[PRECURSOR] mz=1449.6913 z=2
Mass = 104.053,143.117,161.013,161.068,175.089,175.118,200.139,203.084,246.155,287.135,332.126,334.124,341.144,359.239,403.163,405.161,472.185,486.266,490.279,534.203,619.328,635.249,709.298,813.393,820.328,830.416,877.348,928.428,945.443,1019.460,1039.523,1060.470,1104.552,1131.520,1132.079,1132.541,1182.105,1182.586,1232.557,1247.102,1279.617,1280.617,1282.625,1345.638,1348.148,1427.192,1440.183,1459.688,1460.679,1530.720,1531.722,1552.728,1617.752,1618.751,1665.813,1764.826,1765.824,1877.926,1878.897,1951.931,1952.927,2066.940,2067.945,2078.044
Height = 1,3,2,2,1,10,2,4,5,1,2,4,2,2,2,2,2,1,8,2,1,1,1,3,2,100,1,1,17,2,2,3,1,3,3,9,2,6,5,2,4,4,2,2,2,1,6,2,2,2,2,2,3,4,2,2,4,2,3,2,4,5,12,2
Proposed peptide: MAMAETGQGK(+14.02)LFSANVTADDP(+15.99)NEMIAR
Est. probability: 60%
Alternative assignments: MAM(+15.99)AETGQGK(+14.02)LFSANVTADDPNEMIAR (prob. 20%); M(+15.99)AMAETGQGK(+14.02)LFSANVTADDPNEMIAR (prob. 5%); none of these (prob. 15%)
Same sequence; the site is what is uncertain.
From protein: ribulose-bisphosphate carboxylase (rbcL, U3NFL7)
Ions assigned (best match): 104.053 = Imm-M, 175.089 = a2, 175.118 = y1, 203.084 = b2, 246.155 = y2, 287.135 = internal-TGQ, 332.126 = internal-MAE, 334.124 = b3, 359.239 = y3, 403.163 = internal-AMAE, 405.161 = b4, 490.279 = y4, 534.203 = b5, 635.249 = b6, 820.328 = b8, 877.348 = b9, 1019.460 = b10, 1104.552 = a11, 1132.541 = b11, 1279.617 = b12, 1280.617 = b12 isotope

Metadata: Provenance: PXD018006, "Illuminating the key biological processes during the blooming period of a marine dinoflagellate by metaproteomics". The sample derives from Prorocentrum donghaiense. Recorded for this sample: material: cells (field phytoplankton); setting: coastal sea, dinoflagellate bloom area; extract: tryptic peptides, high-pH reversed-phase fraction. The digestion used trypsin. Acquired on Q Exactive HF with HCD.